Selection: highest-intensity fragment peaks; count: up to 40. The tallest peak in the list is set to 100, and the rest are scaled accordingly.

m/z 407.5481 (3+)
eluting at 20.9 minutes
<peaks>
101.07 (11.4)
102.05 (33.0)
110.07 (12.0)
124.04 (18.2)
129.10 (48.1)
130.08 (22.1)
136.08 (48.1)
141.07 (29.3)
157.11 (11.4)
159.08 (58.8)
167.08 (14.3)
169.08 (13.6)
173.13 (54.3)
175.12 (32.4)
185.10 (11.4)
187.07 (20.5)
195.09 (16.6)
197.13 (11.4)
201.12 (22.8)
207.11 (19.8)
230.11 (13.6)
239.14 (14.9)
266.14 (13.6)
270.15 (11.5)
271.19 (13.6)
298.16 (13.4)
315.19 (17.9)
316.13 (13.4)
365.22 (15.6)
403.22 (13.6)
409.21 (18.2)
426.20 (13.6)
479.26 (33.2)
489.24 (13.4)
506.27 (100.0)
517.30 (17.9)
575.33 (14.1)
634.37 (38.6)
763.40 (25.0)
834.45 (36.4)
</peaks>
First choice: GETVAEKPSFR
ID confidence: 0.99
Monoisotopic mass: 1219.6197 Da; Mass error: +2.3 ppm; Bond coverage: 5 of 10; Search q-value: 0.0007; Precursor neutral mass: 1219.622 Da; Residues whose order the peaks leave open: G1-E2, T3-V4, P8-R11
Fragment ions: [(506.27, "y4+"), (634.37, "y5+"), (763.40, "y6+"), (834.45, "y7+"), (187.07, "b2+"), (157.11, "y1-H2O+"), (489.24, "y4-NH3+"), (102.05, "E immonium")]

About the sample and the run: The sample derives from Corynebacterium glutamicum ATCC 13032. For digestion, trypsin was used. These spectra were measured on TripleTOF 6600.